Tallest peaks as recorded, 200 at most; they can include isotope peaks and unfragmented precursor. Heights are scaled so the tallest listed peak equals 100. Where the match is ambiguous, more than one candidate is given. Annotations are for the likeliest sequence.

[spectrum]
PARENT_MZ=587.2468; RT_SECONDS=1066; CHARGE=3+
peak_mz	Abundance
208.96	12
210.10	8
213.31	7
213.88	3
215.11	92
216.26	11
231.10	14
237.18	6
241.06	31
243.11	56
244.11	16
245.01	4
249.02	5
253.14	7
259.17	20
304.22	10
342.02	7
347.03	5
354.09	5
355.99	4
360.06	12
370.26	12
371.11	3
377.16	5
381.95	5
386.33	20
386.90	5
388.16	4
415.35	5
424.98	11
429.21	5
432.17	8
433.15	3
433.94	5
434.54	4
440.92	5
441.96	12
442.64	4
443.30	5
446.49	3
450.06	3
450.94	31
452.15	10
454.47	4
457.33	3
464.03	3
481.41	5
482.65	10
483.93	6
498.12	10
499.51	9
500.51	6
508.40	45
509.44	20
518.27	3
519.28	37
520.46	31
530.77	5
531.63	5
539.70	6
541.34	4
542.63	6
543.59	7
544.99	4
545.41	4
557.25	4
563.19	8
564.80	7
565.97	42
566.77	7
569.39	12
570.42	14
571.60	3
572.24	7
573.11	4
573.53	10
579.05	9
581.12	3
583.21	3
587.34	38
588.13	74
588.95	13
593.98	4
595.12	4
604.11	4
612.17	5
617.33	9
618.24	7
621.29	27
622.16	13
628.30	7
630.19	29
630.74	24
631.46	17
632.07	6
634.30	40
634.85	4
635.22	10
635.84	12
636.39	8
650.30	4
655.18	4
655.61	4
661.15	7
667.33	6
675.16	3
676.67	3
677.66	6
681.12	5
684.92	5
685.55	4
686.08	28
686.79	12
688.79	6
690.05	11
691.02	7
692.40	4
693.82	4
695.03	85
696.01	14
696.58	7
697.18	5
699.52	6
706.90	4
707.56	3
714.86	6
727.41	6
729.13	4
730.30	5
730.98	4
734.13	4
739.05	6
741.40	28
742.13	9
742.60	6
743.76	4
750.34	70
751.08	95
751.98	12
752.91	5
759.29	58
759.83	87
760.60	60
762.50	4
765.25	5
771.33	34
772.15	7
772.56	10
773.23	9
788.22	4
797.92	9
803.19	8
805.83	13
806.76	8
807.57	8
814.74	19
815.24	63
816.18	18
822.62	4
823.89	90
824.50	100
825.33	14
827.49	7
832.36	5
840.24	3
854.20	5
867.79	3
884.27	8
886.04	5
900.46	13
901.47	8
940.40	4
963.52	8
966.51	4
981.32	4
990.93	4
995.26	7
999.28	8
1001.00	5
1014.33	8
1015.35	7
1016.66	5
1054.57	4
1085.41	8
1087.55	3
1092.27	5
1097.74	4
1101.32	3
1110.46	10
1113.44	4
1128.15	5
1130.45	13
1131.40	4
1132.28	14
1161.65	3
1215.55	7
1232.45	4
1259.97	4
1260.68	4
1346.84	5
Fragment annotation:
304.22  y2+ +ER
432.17  y3+ +K
519.28  y4+ +S
634.30  y5+ +D
771.33  y6+ +H
386.33  y6++
900.46  y7+ +E
450.94  y7++
508.40  y8++ +D
1130.45  y9+ +D
565.97  y9++
630.74  y10++ +E
695.03  y11++ +E
759.29  y12++ +E
823.89  y13++ +E
243.11  b2+ +IE
215.11  a2+
621.29  b10++ or y10-H2O++
772.15  y6+ M+1
901.47  y7+ M+1
1131.40  y9+ M+1
Call: IEEEEDDEHDSKER (confidence 99%)
PTMs: none; Theoretical neutral mass: 1758.7180 Da; Intensity explained: 29%; Cleavages seen: 12 of 13; Precursor neutral mass: 1758.719 Da; Residues whose order the peaks leave open: E13-R14

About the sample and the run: Material from Arabidopsis thaliana was analysed. Digest: trypsin. Fragmentation was carried out by HCD, with Orbitrap Fusion as the instrument. Fragment m/z values are accurate only to about 0.5.